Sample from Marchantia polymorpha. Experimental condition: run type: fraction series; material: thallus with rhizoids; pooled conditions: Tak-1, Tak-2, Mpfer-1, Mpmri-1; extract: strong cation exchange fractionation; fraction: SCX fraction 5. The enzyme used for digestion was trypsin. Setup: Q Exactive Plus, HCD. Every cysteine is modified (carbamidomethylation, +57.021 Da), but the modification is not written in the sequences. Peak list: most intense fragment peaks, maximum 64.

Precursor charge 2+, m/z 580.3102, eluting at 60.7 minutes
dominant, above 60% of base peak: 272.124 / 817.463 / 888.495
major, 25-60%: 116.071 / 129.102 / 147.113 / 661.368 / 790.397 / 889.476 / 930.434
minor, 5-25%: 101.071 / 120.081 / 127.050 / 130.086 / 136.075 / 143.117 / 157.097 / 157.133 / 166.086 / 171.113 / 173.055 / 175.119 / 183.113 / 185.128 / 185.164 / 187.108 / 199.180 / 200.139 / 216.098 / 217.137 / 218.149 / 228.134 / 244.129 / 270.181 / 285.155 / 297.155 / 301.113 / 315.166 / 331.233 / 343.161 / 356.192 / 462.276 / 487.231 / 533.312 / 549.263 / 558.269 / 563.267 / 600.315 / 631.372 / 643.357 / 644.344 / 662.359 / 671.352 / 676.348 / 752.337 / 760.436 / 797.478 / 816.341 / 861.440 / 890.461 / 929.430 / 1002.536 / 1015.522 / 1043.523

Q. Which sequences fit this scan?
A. {"GDVAGVQAMIAK": "near certain, 99%"}

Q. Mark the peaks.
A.
101.07,imm(Q)
129.10,y_1-H2O
130.09,y_1-NH3
143.12,internal VA-CO
147.11,y_1
157.10,internal GV
157.13,internal IA-CO
171.11,internal VA
173.06,b_2
185.13,internal IA
200.14,y_2-H2O
218.15,y_2
228.13,internal VQ
244.13,a_3
272.12,b_3
285.16,internal GVQ
315.17,a_4
331.23,y_3
343.16,b_4
356.19,internal AGVQ
462.28,y_4
533.31,y_5
644.34,y_6-NH3
661.37,y_6
760.44,y_7
817.46,y_8
888.50,y_9